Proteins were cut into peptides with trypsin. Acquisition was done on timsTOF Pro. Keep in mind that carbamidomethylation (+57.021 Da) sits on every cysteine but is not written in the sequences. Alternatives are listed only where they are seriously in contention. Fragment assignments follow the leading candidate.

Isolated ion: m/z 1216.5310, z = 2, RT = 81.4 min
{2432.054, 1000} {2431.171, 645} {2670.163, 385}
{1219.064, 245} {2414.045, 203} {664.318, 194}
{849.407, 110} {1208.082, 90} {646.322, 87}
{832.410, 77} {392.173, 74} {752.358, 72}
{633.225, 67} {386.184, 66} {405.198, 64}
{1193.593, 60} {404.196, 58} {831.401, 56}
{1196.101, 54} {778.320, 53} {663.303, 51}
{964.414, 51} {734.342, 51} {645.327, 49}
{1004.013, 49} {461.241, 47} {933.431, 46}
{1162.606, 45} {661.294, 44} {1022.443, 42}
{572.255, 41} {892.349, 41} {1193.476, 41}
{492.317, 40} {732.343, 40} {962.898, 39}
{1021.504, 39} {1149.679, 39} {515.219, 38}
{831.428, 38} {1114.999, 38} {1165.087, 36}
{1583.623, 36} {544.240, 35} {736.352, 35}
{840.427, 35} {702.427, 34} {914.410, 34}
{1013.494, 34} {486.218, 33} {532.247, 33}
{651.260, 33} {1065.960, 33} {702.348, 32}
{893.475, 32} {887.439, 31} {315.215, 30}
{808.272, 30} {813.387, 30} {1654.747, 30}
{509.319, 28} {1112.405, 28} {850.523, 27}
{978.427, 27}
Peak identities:
y3 404.196
y4 532.247
y5 661.294
y6 732.343
y7 892.349
y13 1583.623
y16^2 978.427
b5 663.303
b7 849.407
y3-H2O 386.184
y4-NH3 515.219
b7-H2O 831.401
Top hit: TDIFWSVYIDGDQCAEQPCK
ID confidence: good
Bonds covered: 8 of 19
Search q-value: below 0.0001
Precursor neutral mass: 2431.047 Da